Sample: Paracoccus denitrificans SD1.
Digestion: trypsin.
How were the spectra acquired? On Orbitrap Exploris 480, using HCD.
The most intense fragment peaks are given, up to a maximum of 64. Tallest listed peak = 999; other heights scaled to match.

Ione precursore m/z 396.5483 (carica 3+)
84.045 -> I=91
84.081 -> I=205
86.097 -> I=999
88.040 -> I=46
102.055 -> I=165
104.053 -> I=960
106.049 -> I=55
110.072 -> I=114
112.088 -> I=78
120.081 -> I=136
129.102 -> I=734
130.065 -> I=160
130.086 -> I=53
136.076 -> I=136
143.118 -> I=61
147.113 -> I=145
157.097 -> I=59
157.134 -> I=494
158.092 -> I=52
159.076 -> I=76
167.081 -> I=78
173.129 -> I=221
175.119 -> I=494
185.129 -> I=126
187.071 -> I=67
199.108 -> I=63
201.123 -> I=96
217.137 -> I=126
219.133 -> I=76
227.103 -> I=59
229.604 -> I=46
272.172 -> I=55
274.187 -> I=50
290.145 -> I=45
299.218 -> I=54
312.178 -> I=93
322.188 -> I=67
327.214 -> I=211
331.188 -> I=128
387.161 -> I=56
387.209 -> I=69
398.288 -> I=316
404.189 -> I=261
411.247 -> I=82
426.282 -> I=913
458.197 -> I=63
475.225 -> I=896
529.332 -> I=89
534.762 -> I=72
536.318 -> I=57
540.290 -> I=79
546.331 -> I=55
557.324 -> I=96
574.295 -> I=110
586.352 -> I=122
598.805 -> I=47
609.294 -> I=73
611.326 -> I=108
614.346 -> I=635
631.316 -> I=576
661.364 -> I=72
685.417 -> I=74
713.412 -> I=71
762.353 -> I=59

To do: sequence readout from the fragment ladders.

Precursor m/z = 396.5483, charge = 3+, neutral mass = 1186.623 Da.

y ladder as read from the C-terminus, with water plus a proton (19.018) as the base:
y1 175.119: +156.101 = R
y2 290.145: +115.026 = D
y3 404.189: +114.044 = N
y4 475.225: +71.036 = A
y5 574.295: +99.070 = V
y6 631.316: +57.021 = G
y7 762.353: +131.037 = M
Step from the final y ion to the whole peptide (MH+): 425.28 = a gap of unknown composition

b series, reading in from the N-terminus, initial value a proton (1.007):
b? 327.214: +326.207 = a gap of unknown composition
b? 426.282: +99.068 = V
b? 557.324: +131.042 = M
b? 614.346: +57.022 = G
b? 713.412: +99.066 = V

Sequence with mass gaps: [326.207 Da]VMGVANDR.

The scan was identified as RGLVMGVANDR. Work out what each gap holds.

326.207 Da is RGL, whose residues add up to 326.207.
The peptide's calculated mass is 1186.624 Da.

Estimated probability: 99%
Ions assigned:
86.097	imm(L/I)
88.040	imm(D)
104.053	imm(M)
112.088	imm(R-NH3)
129.102	int. GV-CO
157.097	int. GV
158.092	y1-NH3+
175.119	y1+
229.604	y4-NH3++
290.145	y2+
299.218	a3+
327.214	b3+
387.161	y3-NH3+
387.209	int. VMGV
398.288	a4+
404.189	y3+
426.282	b4+
458.197	y4-NH3+
475.225	y4+
529.332	a5+
557.324	b5+
574.295	y5+
586.352	a6+
614.346	b6+
631.316	y6+
685.417	a7+
713.412	b7+
762.353	y7+